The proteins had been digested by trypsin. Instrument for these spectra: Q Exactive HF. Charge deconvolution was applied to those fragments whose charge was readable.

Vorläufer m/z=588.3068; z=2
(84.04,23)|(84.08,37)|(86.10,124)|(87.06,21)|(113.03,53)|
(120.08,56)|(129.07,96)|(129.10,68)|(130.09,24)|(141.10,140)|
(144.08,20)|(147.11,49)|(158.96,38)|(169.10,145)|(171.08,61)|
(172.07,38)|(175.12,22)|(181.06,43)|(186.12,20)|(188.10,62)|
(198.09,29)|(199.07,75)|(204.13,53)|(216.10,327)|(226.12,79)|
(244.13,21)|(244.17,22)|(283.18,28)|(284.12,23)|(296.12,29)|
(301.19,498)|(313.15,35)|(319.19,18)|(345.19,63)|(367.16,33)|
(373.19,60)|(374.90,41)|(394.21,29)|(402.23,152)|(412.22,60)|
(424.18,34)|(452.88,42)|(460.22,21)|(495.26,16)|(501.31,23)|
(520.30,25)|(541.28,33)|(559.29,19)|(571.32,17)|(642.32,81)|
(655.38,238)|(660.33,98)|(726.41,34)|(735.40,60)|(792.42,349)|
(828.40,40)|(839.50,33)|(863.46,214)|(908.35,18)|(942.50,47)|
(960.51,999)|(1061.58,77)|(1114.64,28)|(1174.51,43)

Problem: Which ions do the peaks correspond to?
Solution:
147.11 → y1 +K
204.13 → y2 +G
301.19 → y3 +P
402.23 → y4 +T
501.31 → y5 +V
735.40 → y7 +FS
792.42 → y8 +G
863.46 → y9 +A
960.51 → y10 +P
216.10 → b2 +TN
313.15 → b3 +P
129.10 → y1-H2O
130.09 → y1-NH3
186.12 → y2-H2O
283.18 → y3-H2O
942.50 → y10-H2O
198.09 → b2-H2O
199.07 → b2-NH3
296.12 → b3-NH3
367.16 → b4-NH3
424.18 → b5-NH3
188.10 → a2
129.07 → AG internal
141.10 → PA-CO internal
169.10 → PA internal
226.12 → PAG internal
373.19 → PAGF internal
460.22 → PAGFS internal
559.29 → PAGFSV internal
84.08 → K-NH3 immonium
87.06 → N immonium
120.08 → F immonium

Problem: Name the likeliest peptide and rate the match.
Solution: TNPAGFSVTPGK
Certainty: high